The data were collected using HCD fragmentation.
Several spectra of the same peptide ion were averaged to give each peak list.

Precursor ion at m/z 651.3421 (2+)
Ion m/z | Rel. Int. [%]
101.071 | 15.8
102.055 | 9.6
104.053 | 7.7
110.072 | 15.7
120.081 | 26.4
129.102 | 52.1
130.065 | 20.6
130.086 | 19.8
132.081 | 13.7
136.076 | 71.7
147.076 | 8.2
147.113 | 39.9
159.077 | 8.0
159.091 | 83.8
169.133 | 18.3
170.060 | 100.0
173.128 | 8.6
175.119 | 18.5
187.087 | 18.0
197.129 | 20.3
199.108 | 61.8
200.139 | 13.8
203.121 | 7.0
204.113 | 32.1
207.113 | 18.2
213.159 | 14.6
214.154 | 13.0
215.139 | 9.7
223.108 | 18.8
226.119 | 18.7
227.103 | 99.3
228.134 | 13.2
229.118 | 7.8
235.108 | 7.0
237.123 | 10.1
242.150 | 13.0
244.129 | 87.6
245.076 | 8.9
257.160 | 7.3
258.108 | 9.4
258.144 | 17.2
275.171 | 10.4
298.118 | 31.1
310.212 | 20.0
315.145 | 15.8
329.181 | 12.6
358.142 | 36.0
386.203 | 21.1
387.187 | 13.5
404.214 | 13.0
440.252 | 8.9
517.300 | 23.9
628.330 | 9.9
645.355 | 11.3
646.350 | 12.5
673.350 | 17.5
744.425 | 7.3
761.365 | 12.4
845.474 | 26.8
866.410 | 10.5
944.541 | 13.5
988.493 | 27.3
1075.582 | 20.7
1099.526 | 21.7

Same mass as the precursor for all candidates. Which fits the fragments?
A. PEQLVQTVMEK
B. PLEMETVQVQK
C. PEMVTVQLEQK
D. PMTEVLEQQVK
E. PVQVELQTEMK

C, that is, PEMVTVQLEQK. b and y ion matches: 3 for A, 2 for B, 11 for C, 2 for D and 2 for E.

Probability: 99%
Fragment matches: 147.113 (y1) | 275.171 (y2) | 404.214 (y3) | 517.300 (y4) | 645.355 (y5) | 744.425 (y6) | 845.474 (y7) | 944.541 (y8) | 1075.582 (y9) | 227.103 (b2) | 358.142 (b3) | 129.102 (y1-18) | 130.086 (y1-17) | 257.160 (y2-18) | 258.144 (y2-17) | 386.203 (y3-18) | 387.187 (y3-17) | 628.330 (y5-17) | 199.108 (a2) | 329.181 (internal-TVQ) | 101.071 (Q immonium) | 102.055 (E immonium) | 104.053 (M immonium)